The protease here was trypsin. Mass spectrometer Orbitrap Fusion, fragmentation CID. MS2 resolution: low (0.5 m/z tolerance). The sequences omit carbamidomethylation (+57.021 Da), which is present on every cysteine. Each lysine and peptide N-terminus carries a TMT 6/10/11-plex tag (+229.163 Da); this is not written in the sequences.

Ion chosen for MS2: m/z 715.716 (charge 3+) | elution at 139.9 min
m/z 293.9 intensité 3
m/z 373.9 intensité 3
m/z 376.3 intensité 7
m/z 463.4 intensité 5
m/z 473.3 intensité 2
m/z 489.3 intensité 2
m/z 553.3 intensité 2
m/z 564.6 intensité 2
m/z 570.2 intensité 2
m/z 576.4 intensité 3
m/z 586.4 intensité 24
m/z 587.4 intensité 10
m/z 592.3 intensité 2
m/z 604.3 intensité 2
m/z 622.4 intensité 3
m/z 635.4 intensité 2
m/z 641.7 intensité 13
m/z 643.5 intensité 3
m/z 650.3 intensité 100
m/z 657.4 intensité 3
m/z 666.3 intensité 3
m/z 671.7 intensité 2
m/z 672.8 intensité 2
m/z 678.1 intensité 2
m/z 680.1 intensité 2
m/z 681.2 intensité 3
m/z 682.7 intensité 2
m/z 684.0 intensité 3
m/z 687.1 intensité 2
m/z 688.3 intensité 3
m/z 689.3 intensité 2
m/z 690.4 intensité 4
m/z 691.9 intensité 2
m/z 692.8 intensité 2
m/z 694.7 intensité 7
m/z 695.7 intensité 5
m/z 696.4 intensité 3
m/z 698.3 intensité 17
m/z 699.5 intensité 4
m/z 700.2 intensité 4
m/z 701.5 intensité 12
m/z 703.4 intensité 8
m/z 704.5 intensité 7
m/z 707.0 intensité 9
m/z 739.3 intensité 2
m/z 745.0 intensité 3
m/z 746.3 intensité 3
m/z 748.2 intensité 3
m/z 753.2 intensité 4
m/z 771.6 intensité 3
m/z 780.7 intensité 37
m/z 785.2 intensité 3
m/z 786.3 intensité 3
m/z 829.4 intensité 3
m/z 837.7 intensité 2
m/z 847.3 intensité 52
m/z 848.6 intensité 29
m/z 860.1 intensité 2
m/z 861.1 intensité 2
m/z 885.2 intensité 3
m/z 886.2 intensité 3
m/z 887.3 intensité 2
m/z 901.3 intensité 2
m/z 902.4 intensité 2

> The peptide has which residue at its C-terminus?
It is lysine (K).

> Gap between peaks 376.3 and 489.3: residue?
They sit 113.0 apart, and that matches leucine or isoleucine (L/I) (residue mass 113.1).

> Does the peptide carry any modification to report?
The answer is no.

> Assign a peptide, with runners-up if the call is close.
1) IEEFVPPDENCPLK	very high, 99%

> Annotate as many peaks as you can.
376.3 is y1+; 489.3 is y2+; 586.4 is y3+; 587.4 is y3+ isotope; 650.3 is y9++; 746.3 is y4+; 780.7 is b11++; 847.3 is b5+

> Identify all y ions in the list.
y1, y2, y3, y4 and y9.

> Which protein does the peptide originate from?
ATP-dependent DNA helicase Q5 (RECQL5, O94762), residues 522 to 535.

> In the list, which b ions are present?
b5 and b11.

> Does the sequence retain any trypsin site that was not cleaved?
None were missed.